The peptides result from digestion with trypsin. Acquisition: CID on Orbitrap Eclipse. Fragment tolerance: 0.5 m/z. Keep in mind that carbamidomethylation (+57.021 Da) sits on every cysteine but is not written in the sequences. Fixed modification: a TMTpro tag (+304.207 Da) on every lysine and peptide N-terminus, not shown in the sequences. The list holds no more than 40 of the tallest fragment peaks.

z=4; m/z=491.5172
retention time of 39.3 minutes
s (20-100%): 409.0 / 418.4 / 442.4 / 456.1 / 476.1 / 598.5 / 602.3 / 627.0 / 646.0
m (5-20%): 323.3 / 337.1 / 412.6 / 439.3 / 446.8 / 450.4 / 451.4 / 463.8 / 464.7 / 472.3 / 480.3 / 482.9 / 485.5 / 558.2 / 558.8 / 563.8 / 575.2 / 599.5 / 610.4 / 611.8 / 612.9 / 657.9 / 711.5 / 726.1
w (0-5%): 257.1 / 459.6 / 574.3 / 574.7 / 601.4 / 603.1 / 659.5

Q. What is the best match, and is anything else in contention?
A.
- HACANQEHIFK - almost certain, 99%

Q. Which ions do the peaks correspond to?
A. b3 2+ (337.1); b8 3+ (418.4); b1 (442.4); y1 (451.4); b9 3+ (456.1); b7 2+ (558.2); y2 (598.5); y2 13C (599.5); y7 2+ (610.4); b8 2+ (627.0); y8 2+ (646.0); y3 (711.5); y9 2+ (726.1)